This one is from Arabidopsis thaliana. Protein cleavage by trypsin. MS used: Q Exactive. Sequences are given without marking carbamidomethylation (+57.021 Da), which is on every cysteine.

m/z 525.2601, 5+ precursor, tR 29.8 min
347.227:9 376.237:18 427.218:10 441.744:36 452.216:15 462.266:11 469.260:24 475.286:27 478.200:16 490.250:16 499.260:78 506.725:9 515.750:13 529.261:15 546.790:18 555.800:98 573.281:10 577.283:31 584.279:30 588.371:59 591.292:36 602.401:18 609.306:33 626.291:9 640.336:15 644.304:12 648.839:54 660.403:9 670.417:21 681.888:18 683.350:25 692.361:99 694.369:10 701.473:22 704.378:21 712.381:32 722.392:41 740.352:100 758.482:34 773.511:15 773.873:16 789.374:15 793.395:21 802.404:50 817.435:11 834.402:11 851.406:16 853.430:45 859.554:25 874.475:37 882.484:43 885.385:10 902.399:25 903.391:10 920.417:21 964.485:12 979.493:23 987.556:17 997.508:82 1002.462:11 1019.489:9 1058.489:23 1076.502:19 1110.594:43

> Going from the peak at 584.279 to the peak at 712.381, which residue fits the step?
Measured gap 128.102 versus residue mass 128.095: a match to lysine (K).

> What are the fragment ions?
441.744 -> y(8)++, 469.260 -> y(4)+, 490.250 -> y(9)-H2O++, 499.260 -> y(9)++, 546.790 -> y(10)-H2O++, 555.800 -> y(10)++, 584.279 -> y(5)+, 640.336 -> y(11)-NH3++, 644.304 -> b(5)-NH3+, 648.839 -> y(11)++, 683.350 -> y(12)-H2O++, 692.361 -> y(12)++, 694.369 -> y(6)-H2O+, 712.381 -> y(6)+, 789.374 -> y(21)+++, 793.395 -> y(14)-H2O++, 802.404 -> y(14)++, 882.484 -> y(8)+, 902.399 -> b(8)-H2O+, 903.391 -> b(8)-NH3+, 920.417 -> b(8)+, 979.493 -> y(9)-H2O+, 997.508 -> y(9)+, 1002.462 -> b(9)-NH3+, 1019.489 -> b(9)+, 1058.489 -> b(10)-H2O+, 1076.502 -> b(10)+, 1110.594 -> y(10)+

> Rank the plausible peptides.
QKEQFSDGVGYSWIDGLKDHANK, 99%
Another precursor seems to contribute: KVITLDM[Oxidation]GLLVAGTK (3+), giving 475.286 -> y(5)+, 588.371 -> y(6)+, 670.417 -> b(6)+, 758.482 -> y(8)+, 874.475 -> b(8)+, 987.556 -> b(9)+